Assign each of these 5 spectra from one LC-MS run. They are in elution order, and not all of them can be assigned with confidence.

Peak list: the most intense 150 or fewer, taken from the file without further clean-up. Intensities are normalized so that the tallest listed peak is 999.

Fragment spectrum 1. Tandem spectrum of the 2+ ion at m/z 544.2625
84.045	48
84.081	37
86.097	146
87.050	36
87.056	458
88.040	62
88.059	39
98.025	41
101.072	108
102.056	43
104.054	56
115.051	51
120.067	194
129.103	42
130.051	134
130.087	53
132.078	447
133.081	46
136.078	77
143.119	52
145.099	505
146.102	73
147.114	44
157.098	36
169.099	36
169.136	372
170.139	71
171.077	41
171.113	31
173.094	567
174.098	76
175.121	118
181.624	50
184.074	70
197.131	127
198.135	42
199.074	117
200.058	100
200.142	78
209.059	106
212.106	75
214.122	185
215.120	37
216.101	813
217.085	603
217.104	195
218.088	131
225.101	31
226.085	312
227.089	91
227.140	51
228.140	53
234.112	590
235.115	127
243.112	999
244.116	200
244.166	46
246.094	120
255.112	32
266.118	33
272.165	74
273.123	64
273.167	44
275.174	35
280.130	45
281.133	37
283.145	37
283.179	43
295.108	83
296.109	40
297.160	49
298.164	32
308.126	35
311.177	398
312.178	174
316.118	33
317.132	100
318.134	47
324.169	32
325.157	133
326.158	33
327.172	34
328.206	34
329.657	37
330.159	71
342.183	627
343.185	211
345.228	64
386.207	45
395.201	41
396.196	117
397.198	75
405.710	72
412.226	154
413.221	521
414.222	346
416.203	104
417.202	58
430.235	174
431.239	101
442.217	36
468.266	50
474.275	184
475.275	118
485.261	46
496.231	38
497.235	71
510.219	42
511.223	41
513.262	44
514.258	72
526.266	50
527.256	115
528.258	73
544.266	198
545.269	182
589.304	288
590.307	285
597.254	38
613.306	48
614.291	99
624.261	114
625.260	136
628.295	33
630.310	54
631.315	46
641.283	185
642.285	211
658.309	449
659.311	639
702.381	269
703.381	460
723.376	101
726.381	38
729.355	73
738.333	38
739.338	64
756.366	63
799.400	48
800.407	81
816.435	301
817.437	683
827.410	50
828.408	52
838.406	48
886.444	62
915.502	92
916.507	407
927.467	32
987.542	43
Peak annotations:
m/z 120.067: y1
m/z 234.112: y2
m/z 430.235: y4
m/z 243.112: b2
m/z 342.183: b3
m/z 413.221: b4
m/z 658.309: b6
m/z 102.056: y1-H2O
m/z 216.101: y2-H2O
m/z 217.085: y2-NH3
m/z 412.226: y4-H2O
m/z 526.266: y5-H2O
m/z 527.256: y5-NH3
m/z 828.408: y8-NH3
m/z 225.101: b2-H2O
m/z 226.085: b2-NH3
m/z 324.169: b3-H2O
m/z 325.157: b3-NH3
m/z 396.196: b4-NH3
m/z 641.283: b6-NH3
m/z 738.333: b7-NH3
m/z 87.056: a1
m/z 215.120: a2
m/z 630.310: a6
m/z 311.177: internal-NPV
m/z 317.132: internal-AMN
m/z 416.203: internal-VAMN
m/z 442.217: internal-MNPV
m/z 84.045: imm(Q-NH3)
m/z 101.072: imm(Q)
m/z 104.054: imm(M)
m/z 88.059: a1 isotope
m/z 217.104: y2-H2O isotope
m/z 218.088: y2-NH3 isotope
m/z 227.089: b2-NH3 isotope
m/z 235.115: y2 isotope
m/z 244.116: b2 isotope
m/z 312.178: internal-NPV isotope
m/z 318.134: internal-AMN isotope
m/z 326.158: b3-NH3 isotope
m/z 343.185: b3 isotope
m/z 431.239: y4 isotope
m/z 528.258: y5-NH3 isotope
m/z 631.315: a6 isotope
Peptide: NQVAMNPVNT - 99%
Modifications: none | Elemental formula: C44H74N14O16S | Theoretical neutral mass: 1086.5128 Da | Stretches of unproven order: N1-Q2, M5-N6, P7-V8

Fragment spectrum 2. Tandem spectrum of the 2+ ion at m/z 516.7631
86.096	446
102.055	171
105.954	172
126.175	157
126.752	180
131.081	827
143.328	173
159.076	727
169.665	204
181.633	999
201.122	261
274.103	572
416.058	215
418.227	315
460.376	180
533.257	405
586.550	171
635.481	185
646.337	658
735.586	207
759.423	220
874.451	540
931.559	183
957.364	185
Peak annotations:
m/z 418.227: y4
m/z 533.257: y5
m/z 646.337: y6
m/z 759.423: y7
m/z 874.451: y8
m/z 159.076: b2
m/z 274.103: b3
m/z 131.081: a2
m/z 86.096: imm(L/I)
m/z 102.055: imm(E)
Peptide: SADILDAAEK - 99%
Modifications: none | Elemental formula: C43H73N11O18 | Theoretical neutral mass: 1031.5135 Da | Stretches of unproven order: S1-A2, A7-K10

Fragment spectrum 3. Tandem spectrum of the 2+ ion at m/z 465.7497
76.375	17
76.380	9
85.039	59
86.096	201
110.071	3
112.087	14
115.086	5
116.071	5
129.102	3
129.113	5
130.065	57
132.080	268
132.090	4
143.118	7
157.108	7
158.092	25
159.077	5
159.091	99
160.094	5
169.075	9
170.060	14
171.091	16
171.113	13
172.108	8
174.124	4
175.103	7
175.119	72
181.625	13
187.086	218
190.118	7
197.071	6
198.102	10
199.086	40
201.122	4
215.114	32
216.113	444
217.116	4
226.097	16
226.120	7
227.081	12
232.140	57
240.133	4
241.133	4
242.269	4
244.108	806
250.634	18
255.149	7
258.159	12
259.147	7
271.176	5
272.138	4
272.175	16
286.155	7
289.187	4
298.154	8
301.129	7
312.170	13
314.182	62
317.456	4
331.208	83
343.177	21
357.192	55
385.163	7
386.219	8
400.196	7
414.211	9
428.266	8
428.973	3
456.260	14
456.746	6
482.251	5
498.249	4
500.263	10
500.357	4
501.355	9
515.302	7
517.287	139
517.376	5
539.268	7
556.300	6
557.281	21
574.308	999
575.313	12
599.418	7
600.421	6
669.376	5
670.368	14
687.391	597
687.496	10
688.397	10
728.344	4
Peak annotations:
m/z 175.119: y1
m/z 232.140: y2
m/z 331.208: y3
m/z 517.287: y4
m/z 259.147: y4++
m/z 574.308: y5
m/z 687.391: y6
m/z 244.108: b2
m/z 357.192: b3
m/z 414.211: b4
m/z 157.108: y1-H2O
m/z 158.092: y1-NH3
m/z 215.114: y2-NH3
m/z 314.182: y3-NH3
m/z 500.263: y4-NH3
m/z 250.634: y4-NH3++
m/z 557.281: y5-NH3
m/z 670.368: y6-NH3
m/z 226.097: b2-H2O
m/z 216.113: a2
m/z 386.219: a4
m/z 456.746: p-H2O++
m/z 143.118: internal-IG-CO
m/z 171.113: internal-IG
m/z 258.159: internal-WV-CO
m/z 286.155: internal-WV
m/z 343.177: internal-GWV
m/z 400.196: internal-GWVG
m/z 456.260: internal-IGWV
m/z 86.096: imm(L/I)
m/z 112.087: imm(R-NH3)
m/z 129.113: imm(R)
m/z 159.091: imm(W)
m/z 160.094: imm(W) isotope
m/z 217.116: a2 isotope
m/z 575.313: y5 isotope
m/z 688.397: y6 isotope
Peptide: GWIGWVGR - 99%
Modifications: none | Elemental formula: C45H63N13O9 | Theoretical neutral mass: 929.4872 Da | Stretches of unproven order: G1-W2

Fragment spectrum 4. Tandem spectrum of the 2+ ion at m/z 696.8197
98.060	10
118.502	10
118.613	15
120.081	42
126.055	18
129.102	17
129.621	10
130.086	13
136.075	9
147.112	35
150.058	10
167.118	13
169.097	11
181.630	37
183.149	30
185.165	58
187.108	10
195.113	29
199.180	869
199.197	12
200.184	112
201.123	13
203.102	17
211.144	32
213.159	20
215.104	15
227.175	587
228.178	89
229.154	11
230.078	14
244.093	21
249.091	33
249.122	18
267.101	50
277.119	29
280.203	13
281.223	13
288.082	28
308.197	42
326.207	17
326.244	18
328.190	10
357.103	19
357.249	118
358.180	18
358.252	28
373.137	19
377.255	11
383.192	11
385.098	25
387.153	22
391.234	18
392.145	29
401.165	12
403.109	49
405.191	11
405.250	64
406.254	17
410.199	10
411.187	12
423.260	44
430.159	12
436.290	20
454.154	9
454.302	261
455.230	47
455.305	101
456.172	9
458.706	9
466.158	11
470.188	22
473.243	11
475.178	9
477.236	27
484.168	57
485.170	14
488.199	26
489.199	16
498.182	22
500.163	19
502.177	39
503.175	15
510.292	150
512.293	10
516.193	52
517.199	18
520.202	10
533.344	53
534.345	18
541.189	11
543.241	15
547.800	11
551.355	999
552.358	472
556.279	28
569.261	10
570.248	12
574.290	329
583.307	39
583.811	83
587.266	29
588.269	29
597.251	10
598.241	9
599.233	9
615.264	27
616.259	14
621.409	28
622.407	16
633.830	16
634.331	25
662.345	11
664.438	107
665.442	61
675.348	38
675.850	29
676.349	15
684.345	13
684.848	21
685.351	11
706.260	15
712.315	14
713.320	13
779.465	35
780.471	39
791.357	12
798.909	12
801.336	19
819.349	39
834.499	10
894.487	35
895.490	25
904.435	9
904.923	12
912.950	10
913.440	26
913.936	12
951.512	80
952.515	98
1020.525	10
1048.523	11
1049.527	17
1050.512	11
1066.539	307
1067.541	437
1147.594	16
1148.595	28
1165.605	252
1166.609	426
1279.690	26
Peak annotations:
m/z 267.101: y2
m/z 477.236: y4
m/z 574.290: y5
m/z 277.119: b2
m/z 392.145: b3
m/z 520.202: b4
m/z 706.260: b6
m/z 819.349: b7
m/z 203.102: y2-CH4SO
m/z 249.091: y2-H2O
m/z 510.292: y5-CH4SO
m/z 556.279: y5-H2O
m/z 503.175: b4-NH3
m/z 801.336: b7-H2O
m/z 249.122: a2
m/z 791.357: a7
m/z 120.081: imm(F)
Peptide: FEDQEGLPPIM(ox)T - 80%; else another sequence or form - 20%

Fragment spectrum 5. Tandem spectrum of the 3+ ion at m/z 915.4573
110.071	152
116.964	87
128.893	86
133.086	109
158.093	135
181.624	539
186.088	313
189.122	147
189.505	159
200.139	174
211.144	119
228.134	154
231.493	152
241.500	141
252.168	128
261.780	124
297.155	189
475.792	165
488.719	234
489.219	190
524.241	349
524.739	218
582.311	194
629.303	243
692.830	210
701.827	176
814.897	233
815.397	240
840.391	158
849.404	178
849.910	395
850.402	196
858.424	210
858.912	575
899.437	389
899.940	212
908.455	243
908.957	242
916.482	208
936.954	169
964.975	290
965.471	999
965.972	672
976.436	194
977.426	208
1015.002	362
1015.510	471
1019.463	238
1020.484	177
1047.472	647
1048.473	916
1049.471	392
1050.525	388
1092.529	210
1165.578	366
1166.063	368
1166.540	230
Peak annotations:
m/z 189.122: y2
m/z 158.093: b3++
m/z 976.436: b8
m/z 488.719: b8++
m/z 1047.472: b9
m/z 524.241: b9++
m/z 629.303: b11++
m/z 814.897: b15++
m/z 858.424: b16++
m/z 964.975: b19++
m/z 692.830: b13-NH3++
m/z 849.404: b16-H2O++
m/z 849.910: b16-NH3++
m/z 899.437: b17-NH3++
m/z 228.134: internal-GVA
m/z 110.071: imm(H)
m/z 489.219: b8++ isotope
m/z 524.739: b9++ isotope
m/z 815.397: b15++ isotope
m/z 899.940: b17-NH3++ isotope
Peptide: RSAEYMTHAPLGSLNSVGGVATEINAV - 90%
Modifications: none | Elemental formula: C117H190N34O40S | Theoretical neutral mass: 2743.3599 Da | Protein match: Photosystem II CP43 reaction center protein (psbC, P56778) | Stretches of unproven order: R1-A3, E4-H8, P10-L11, G12-N15, V17-G19, V20-N25, A26-V27

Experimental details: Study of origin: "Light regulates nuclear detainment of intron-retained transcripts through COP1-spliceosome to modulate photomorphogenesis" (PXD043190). The sample under study is from Arabidopsis thaliana. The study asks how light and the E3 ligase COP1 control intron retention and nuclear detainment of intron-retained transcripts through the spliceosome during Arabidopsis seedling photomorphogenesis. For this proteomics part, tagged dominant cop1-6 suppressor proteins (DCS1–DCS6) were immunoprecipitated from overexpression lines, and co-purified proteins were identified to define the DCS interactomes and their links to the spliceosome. Conditions of this sample: genotype: DCS2 overexpression (YFP tag); treatment: immunoprecipitation bait DCS2 (YFP tag). Protease used: trypsin. The instrument in this experiment was Orbitrap Fusion; ions were fragmented by HCD.